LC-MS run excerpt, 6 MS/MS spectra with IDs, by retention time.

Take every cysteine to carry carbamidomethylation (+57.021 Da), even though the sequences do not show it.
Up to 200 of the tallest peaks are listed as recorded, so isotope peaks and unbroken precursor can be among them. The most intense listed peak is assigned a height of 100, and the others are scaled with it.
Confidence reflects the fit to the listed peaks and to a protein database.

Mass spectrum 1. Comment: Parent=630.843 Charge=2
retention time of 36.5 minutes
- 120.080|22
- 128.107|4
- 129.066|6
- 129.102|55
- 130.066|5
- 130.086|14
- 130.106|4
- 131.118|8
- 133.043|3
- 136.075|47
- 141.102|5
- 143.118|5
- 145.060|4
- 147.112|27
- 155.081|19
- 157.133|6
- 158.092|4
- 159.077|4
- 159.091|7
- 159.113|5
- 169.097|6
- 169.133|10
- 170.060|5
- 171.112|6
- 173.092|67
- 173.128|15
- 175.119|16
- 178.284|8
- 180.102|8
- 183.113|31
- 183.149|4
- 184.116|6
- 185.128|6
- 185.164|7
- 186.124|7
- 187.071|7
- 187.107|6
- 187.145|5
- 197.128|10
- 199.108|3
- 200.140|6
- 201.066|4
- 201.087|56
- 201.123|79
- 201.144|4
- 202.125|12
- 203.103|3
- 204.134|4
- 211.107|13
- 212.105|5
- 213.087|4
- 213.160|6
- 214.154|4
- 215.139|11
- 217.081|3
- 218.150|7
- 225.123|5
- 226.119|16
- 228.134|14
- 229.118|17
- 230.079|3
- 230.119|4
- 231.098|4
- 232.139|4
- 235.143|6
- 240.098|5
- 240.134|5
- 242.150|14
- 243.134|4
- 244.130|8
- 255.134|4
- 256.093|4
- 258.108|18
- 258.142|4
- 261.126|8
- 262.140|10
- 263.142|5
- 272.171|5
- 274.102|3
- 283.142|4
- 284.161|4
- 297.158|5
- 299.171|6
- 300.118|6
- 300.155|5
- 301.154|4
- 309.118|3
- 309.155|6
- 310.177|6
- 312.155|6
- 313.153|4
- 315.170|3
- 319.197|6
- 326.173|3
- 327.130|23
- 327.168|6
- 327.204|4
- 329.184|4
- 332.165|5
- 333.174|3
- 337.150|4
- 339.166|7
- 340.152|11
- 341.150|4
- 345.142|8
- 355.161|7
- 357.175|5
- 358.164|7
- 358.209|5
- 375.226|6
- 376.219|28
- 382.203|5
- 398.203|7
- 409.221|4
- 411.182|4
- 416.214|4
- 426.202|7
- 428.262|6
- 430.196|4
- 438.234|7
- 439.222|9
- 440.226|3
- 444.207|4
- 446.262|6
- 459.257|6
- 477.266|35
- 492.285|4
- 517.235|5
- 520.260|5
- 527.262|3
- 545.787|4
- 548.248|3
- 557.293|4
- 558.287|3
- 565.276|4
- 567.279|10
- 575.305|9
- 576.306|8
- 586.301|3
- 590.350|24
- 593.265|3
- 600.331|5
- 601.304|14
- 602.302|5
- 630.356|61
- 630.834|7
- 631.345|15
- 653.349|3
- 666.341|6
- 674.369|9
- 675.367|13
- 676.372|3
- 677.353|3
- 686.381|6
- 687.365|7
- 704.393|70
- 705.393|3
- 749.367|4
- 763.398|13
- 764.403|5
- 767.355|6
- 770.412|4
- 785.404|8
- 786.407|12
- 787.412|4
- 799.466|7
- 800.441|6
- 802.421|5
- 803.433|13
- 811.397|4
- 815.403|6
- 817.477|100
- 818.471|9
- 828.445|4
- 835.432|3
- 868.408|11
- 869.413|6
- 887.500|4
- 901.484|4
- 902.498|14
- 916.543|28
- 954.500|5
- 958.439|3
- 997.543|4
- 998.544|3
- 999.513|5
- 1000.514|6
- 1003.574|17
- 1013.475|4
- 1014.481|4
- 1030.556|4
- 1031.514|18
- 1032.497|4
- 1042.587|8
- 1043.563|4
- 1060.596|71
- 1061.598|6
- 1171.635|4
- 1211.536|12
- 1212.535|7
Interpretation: AEGSVLNLTGTAK, probability 0.99
Calculated monoisotopic mass: 1259.6721 Da | Share of listed intensity explained: 48% | Measured neutral mass: 1259.671 Da
Identified fragments: 129.102 [y1-H2O] | 130.086 [y1-NH3] | 130.106 [y1-H2O iso1] | 145.060 [int(GS)] | 147.112 [y1] | 159.077 [int(TG)] | 159.113 [int(SV-CO)] | 169.097 [int(SV-H2O)] | 173.092 [a2] | 185.164 [int(VL-CO)] | 187.071 [int(EG)] | 187.107 [int(SV)] | 187.145 [int(LT-CO)] | 197.128 [int(LT-H2O)] | 200.140 [y2-H2O] | 201.087 [b2] | 201.123 [y2-NH3] | 202.125 [y2-NH3 iso1] | 213.160 [int(VL)] | 215.139 [int(LT)] | 218.150 [y2] | 226.119 [int(GSV-H2O)] | 228.134 [int(LN)] | 240.098 [b3-H2O] | 244.130 [int(GSV)] | 256.093 [int(EGS-H2O)] | 258.108 [b3] | 274.102 [int(EGS)] | 319.197 [y3] | 327.130 [b4-H2O] | 327.204 [int(VLN)] | 329.184 [int(NLT)] | 345.142 [b4] | 358.209 [y4-H2O] | 376.219 [y4] | 416.214 [a5] | 426.202 [b5-H2O] | 444.207 [b5] | 459.257 [y5-H2O] | 477.266 [y5] | 557.293 [b6] | 590.350 [y6] | 686.381 [y7-H2O] | 687.365 [y7-NH3] | 704.393 [y7] | 705.393 [y7 iso1] | 799.466 [y8-H2O] | 817.477 [y8] | 916.543 [y9] | 1003.574 [y10] | 1042.587 [y11-H2O] | 1043.563 [y11-NH3] | 1060.596 [y11] | 1061.598 [y11 iso1] | 1171.635 [y12-H2O]

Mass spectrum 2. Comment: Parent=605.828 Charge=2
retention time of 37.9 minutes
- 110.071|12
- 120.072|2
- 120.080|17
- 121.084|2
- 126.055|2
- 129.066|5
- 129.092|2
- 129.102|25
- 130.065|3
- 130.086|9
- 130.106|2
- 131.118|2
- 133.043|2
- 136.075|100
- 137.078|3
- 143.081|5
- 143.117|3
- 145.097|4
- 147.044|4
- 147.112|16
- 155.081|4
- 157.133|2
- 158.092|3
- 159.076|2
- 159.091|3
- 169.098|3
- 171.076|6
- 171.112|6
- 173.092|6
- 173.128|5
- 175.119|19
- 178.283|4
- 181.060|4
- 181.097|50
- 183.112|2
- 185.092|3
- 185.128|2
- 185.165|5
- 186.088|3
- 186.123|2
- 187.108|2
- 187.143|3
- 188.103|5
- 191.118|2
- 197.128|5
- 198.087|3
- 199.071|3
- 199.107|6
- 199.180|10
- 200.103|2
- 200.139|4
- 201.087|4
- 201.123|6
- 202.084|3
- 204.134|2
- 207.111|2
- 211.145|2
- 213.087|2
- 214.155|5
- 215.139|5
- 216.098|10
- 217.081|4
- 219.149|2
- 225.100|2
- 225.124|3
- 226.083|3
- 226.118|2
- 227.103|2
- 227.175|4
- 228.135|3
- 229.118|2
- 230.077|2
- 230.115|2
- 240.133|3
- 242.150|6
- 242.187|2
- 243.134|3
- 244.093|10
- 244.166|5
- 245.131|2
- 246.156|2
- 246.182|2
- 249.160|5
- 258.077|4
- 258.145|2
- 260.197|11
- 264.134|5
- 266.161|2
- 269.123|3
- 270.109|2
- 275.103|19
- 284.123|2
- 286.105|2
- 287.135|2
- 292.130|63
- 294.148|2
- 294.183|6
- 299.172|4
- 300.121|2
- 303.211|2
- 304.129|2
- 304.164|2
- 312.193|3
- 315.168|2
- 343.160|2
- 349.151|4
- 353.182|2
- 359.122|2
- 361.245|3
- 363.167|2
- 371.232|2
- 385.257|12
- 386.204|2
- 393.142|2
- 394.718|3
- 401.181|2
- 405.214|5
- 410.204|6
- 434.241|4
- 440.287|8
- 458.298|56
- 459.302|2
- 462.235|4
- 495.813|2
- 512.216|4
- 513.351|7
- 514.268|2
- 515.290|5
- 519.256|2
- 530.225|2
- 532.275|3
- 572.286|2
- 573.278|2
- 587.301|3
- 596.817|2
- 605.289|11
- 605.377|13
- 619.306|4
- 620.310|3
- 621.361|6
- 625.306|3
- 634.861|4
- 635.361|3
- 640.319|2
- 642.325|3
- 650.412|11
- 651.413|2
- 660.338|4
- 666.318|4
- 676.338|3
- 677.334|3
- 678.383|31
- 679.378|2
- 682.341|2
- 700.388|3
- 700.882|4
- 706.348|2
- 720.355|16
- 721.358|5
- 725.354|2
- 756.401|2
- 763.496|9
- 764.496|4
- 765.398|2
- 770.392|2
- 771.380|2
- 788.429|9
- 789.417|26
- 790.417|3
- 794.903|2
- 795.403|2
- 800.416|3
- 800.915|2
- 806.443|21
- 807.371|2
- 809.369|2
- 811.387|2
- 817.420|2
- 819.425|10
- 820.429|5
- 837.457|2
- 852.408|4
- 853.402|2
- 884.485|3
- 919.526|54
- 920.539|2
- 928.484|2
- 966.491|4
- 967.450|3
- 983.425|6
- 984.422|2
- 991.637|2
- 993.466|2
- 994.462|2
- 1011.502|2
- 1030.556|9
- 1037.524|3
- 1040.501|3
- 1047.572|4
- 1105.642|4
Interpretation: YQIQGYPTIK, probability 0.99
Calculated monoisotopic mass: 1209.6394 Da | Share of listed intensity explained: 52% | Measured neutral mass: 1209.641 Da
Identified fragments: 129.102 [y1-H2O] | 130.086 [y1-NH3] | 130.106 [y1-H2O iso1] | 136.075 [imm Y] | 137.078 [imm Y iso1] | 147.112 [y1] | 158.092 [int(QG-CO)] | 171.112 [int(PT-CO)] | 181.097 [int(PT-H2O)] | 186.088 [int(QG)] | 187.143 [int(TI-CO)] | 197.128 [int(TI-H2O)] | 199.107 [int(PT)] | 214.155 [int(QI-CO)] | 215.139 [int(TI)] | 242.150 [int(QI)] | 242.187 [y2-H2O] | 260.197 [y2] | 264.134 [a2] | 275.103 [b2-NH3] | 292.130 [b2] | 294.183 [int(PTI-H2O)] | 299.172 [int(IQG)] | 312.193 [int(PTI)] | 349.151 [int(QGY)] | 361.245 [y3] | 394.718 [y7-H2O 2+] | 405.214 [b3] | 440.287 [y4-H2O] | 458.298 [y4] | 459.302 [y4 iso1] | 462.235 [int(IQGY)] | 515.290 [y9-H2O 2+] | 572.286 [b5-H2O] | 596.817 [precursor-H2O 2+] | 621.361 [y5] | 678.383 [y6] | 788.429 [y7-H2O] | 789.417 [y7-NH3] | 790.417 [y7-NH3 iso1] | 806.443 [y7] | 919.526 [y8] | 1030.556 [y9-NH3]

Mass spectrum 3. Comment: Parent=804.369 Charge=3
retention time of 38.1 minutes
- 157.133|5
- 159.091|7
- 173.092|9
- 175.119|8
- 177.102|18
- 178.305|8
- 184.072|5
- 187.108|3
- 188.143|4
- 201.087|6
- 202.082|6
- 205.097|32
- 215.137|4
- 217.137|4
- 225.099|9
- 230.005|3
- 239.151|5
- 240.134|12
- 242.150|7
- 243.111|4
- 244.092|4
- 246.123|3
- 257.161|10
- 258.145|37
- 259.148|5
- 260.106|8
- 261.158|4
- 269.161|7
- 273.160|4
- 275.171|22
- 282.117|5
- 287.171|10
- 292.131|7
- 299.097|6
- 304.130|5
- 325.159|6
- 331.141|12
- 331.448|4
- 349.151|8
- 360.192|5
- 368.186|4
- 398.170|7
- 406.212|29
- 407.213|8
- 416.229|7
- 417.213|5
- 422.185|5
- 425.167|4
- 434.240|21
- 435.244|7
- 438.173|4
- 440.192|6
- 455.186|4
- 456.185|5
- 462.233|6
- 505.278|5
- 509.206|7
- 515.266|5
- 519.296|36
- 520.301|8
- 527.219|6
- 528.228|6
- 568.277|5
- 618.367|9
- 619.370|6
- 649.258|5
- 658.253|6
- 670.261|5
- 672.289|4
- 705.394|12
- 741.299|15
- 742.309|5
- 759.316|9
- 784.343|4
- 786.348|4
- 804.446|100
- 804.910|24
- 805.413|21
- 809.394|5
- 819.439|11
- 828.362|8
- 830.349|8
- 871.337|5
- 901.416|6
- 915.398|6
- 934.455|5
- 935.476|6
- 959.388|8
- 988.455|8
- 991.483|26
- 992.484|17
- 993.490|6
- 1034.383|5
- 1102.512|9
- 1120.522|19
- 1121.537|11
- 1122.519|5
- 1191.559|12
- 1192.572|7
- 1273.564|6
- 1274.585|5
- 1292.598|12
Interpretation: FGSGIAGSHSSMTAEGDNSVLMQK, probability 0.99
Calculated monoisotopic mass: 2410.0893 Da | Share of listed intensity explained: 52% | Measured neutral mass: 2410.085 Da
Identified fragments: 173.092 [int(TA)] | 177.102 [a2] | 184.072 [int(NS-H2O)] | 187.108 [int(SV)] | 201.087 [int(AE)] | 202.082 [int(NS)] | 205.097 [b2] | 225.099 [int(SH)] | 242.150 [int(GIA)] | 257.161 [y2-H2O] | 258.145 [y2-NH3] | 259.148 [y2-NH3 iso1] | 260.106 [int(MQ)] | 275.171 [y2] | 282.117 [int(GSH)] | 292.131 [b3] | 304.130 [int(MTA)] | 331.141 [b4-H2O] | 349.151 [b4] | 406.212 [y3] | 407.213 [y3 iso1] | 434.240 [a5] | 435.244 [a5 iso1] | 462.233 [b5] | 515.266 [b6-H2O] | 519.296 [y4] | 520.301 [y4 iso1] | 618.367 [y5] | 619.370 [y5 iso1] | 705.394 [y6] | 819.439 [y7] | 901.416 [b10] | 934.455 [y8] | 988.455 [b11] | 991.483 [y9] | 992.484 [y9 iso1] | 993.490 [y9 iso2] | 1102.512 [y10-H2O] | 1120.522 [y10] | 1191.559 [y11] | 1192.572 [y11 iso1] | 1273.564 [b14-H2O] | 1274.585 [y12-H2O] | 1292.598 [y12]

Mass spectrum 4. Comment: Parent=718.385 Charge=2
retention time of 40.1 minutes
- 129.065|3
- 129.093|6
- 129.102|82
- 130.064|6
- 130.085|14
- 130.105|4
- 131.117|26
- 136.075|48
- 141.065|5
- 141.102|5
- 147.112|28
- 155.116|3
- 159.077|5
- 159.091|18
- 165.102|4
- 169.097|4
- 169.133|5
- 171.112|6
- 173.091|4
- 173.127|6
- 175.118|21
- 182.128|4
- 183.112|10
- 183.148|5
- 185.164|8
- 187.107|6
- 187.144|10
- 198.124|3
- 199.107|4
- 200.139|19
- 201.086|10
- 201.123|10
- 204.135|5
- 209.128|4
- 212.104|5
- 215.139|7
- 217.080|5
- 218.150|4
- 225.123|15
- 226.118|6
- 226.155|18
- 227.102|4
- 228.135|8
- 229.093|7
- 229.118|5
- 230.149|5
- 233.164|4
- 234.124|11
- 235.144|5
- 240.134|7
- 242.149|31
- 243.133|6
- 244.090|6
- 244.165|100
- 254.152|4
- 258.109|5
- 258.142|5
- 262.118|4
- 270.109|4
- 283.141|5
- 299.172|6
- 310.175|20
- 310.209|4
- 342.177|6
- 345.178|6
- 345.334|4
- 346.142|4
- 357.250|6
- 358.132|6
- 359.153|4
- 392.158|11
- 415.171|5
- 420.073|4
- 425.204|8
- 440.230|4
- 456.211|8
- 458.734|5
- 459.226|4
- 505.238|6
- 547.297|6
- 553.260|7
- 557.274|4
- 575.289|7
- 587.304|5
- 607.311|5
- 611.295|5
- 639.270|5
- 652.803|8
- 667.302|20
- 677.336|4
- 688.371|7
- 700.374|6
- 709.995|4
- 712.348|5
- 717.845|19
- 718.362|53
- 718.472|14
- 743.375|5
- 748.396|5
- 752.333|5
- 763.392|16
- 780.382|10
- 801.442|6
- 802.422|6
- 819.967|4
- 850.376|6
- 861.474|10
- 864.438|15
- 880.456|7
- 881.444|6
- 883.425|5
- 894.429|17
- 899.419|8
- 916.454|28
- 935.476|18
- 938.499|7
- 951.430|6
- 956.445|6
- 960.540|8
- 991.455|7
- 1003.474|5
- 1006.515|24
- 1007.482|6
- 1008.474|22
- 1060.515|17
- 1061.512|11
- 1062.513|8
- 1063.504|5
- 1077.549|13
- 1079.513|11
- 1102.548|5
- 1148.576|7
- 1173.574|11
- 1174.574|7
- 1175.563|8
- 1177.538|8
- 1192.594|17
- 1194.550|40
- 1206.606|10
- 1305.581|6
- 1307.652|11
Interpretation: KSDMILNNYLPK, probability 0.99
Calculated monoisotopic mass: 1434.7541 Da | Share of listed intensity explained: 32% | Measured neutral mass: 1434.755 Da
Identified fragments: 129.102 [y1-H2O] | 130.085 [y1-NH3] | 130.105 [y1-H2O iso1] | 136.075 [imm Y] | 147.112 [y1] | 198.124 [b2-H2O] | 199.107 [b2-NH3] | 226.155 [y2-H2O] | 244.165 [y2] | 342.177 [int(LNN)] | 357.250 [y3] | 392.158 [int(NNY)] | 458.734 [b8 2+] | 505.238 [int(LNNY)] | 557.274 [b5-H2O] | 575.289 [b5] | 688.371 [b6] | 748.396 [y6] | 802.422 [b7] | 861.474 [y7] | 899.419 [b8-NH3] | 916.454 [b8] | 1079.513 [b9] | 1175.563 [b10-NH3] | 1192.594 [b10] | 1307.652 [y11]

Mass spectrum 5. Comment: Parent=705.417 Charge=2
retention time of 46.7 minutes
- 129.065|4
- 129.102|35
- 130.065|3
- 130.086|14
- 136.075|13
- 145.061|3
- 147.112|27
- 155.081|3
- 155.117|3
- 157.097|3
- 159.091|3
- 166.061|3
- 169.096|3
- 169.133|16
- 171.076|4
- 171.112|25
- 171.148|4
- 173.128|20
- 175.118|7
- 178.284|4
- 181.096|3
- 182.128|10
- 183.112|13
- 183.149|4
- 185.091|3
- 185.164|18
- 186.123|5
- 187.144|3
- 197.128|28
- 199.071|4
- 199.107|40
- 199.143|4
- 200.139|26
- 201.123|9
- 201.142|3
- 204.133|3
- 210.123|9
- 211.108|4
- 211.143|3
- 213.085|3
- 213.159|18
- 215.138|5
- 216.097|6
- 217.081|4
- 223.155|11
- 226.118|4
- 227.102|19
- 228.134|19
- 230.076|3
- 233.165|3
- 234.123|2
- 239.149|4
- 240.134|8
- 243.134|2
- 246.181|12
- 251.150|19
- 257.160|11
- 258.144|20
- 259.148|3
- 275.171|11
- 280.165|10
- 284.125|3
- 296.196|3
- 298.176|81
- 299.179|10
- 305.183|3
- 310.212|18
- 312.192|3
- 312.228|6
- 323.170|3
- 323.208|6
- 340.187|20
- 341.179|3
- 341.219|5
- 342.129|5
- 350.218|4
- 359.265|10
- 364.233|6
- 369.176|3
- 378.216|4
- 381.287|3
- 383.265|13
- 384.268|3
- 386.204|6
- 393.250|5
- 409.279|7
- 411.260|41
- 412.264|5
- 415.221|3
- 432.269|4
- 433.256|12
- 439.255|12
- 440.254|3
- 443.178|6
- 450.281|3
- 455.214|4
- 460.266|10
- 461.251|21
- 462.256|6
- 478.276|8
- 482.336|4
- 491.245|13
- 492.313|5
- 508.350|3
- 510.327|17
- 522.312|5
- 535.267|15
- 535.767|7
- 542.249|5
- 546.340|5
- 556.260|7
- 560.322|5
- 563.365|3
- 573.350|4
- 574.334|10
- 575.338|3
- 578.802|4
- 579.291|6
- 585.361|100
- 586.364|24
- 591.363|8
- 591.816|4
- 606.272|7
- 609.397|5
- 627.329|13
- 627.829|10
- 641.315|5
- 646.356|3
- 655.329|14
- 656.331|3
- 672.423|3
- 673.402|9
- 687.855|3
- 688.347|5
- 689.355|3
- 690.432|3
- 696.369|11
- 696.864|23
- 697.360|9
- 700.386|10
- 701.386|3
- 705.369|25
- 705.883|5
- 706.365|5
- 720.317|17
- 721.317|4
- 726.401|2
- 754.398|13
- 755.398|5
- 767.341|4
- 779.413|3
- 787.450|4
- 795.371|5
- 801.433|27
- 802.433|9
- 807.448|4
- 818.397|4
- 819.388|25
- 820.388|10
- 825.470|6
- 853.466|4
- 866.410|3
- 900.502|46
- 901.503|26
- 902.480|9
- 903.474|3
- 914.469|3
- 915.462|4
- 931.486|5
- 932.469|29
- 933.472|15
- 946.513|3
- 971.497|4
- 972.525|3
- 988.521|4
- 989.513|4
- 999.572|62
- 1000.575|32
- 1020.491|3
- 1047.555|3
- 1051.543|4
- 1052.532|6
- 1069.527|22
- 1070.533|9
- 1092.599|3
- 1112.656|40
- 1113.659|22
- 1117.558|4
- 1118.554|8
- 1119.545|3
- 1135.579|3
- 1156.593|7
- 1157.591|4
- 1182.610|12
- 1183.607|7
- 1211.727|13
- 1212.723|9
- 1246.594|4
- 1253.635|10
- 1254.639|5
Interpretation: SPIIVVTDPEIVK, probability 0.99
Calculated monoisotopic mass: 1408.8177 Da | Share of listed intensity explained: 38% | Measured neutral mass: 1408.819 Da
Identified fragments: 129.102 [y1-H2O] | 130.086 [y1-NH3] | 147.112 [y1] | 157.097 [a2] | 185.091 [b2] | 246.181 [y2] | 280.165 [b3-H2O] | 298.176 [b3] | 299.179 [b3 iso1] | 312.228 [int(IVV)] | 340.187 [int(PEI)] | 342.129 [int(DPE)] | 359.265 [y3] | 383.265 [a4] | 384.268 [a4 iso1] | 393.250 [b4-H2O] | 411.260 [b4] | 412.264 [b4 iso1] | 415.221 [int(VVTD)] | 439.255 [int(PEIV)] | 443.178 [int(TDPE)] | 455.214 [int(DPEI)] | 482.336 [a5] | 492.313 [b5-H2O] | 510.327 [b5] | 585.361 [y5] | 586.364 [y5 iso1] | 609.397 [b6] | 700.386 [y6] | 701.386 [y6 iso1] | 801.433 [y7] | 802.433 [y7 iso1] | 825.470 [b8] | 900.502 [y8] | 901.503 [y8 iso1] | 999.572 [y9] | 1000.575 [y9 iso1] | 1112.656 [y10] | 1113.659 [y10 iso1]

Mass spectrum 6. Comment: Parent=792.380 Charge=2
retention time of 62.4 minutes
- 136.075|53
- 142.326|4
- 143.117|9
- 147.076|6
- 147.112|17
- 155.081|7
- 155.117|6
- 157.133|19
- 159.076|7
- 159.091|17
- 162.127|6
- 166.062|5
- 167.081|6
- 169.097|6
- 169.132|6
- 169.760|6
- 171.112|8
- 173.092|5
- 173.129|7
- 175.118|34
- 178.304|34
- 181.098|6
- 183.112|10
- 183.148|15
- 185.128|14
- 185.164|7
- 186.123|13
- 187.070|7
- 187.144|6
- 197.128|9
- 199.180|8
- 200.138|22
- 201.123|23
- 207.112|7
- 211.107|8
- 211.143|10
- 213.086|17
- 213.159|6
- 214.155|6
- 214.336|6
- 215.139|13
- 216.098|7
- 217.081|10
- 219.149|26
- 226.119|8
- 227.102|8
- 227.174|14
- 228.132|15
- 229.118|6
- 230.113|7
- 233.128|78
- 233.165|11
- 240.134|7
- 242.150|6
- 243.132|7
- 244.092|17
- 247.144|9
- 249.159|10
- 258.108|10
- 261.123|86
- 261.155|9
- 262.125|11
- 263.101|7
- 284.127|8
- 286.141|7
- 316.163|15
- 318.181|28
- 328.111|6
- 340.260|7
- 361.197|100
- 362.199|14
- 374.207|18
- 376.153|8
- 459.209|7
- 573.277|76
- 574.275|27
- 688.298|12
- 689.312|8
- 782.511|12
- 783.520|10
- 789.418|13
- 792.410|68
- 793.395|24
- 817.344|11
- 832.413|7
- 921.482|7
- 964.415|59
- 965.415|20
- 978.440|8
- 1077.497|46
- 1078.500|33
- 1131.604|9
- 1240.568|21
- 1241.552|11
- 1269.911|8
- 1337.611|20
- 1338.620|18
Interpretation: FVPYIFEDPDWR, probability 0.99
Calculated monoisotopic mass: 1582.7456 Da | Share of listed intensity explained: 39% | Measured neutral mass: 1582.745 Da
Identified fragments: 136.075 [imm Y] | 159.091 [imm W] | 175.118 [y1] | 219.149 [a2] | 247.144 [b2] | 328.111 [int(DPD)] | 361.197 [y2] | 362.199 [y2 iso1] | 374.207 [int(PYI)] | 573.277 [y4] | 574.275 [y4 iso1] | 688.298 [y5] | 817.344 [y6] | 964.415 [y7] | 965.415 [y7 iso1] | 1077.497 [y8] | 1078.500 [y8 iso1] | 1240.568 [y9] | 1337.611 [y10] | 1338.620 [y10 iso1]

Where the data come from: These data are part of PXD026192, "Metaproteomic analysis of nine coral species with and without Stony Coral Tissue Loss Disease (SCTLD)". Proteins were cut into peptides with trypsin. Spectrometer: Orbitrap Fusion Lumos.